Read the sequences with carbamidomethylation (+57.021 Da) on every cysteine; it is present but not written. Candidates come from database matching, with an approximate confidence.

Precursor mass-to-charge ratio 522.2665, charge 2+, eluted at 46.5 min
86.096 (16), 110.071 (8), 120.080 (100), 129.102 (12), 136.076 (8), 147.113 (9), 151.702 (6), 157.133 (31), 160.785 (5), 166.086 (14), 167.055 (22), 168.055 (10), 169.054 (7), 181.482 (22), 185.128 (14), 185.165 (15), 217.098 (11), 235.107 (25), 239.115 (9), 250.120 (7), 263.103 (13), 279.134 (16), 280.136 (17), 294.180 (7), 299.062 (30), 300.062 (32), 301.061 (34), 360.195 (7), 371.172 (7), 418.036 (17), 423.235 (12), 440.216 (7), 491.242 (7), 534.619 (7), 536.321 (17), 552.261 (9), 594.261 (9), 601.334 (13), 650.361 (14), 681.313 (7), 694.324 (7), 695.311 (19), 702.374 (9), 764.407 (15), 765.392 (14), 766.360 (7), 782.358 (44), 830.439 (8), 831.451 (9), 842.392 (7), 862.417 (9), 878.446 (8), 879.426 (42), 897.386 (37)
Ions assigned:
166.086: y1
185.128: b2
423.235: b4
536.321: b5
650.361: b6
764.407: b7
878.446: b8
263.103: y2-NH3
371.172: y6-NH3++
157.133: a2
86.096: imm(L/I)
110.071: imm(H)
120.080: imm(F)
Candidates:
#1 AITHLNNNF | confident
Modifications: none
Theoretical neutral mass: 1042.5196 Da
Mass error: -1.1 ppm
Intensity explained: 31%
Backbone bonds with an ion: 6 of 8
From protein: Heterogeneous nuclear ribonucleoprotein L (HNRNPL, P14866)
Protein positions: 435-443
Organism: Homo sapiens
Termini: one end was not made by the enzyme
Residues whose order the peaks leave open: A1-I2, T3-H4

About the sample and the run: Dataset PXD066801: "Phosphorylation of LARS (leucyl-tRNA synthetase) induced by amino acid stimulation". The sample was prepared from Homo sapiens. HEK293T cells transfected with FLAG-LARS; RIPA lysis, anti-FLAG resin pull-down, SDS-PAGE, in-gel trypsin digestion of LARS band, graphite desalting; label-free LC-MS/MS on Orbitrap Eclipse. The sample: strain: HEK293T; material: cells; genotype: overexpression of FLAG-tagged LARS; extract: anti-FLAG affinity purification, in-gel digest of LARS band. Digestion: trypsin. Data acquired on Orbitrap Eclipse.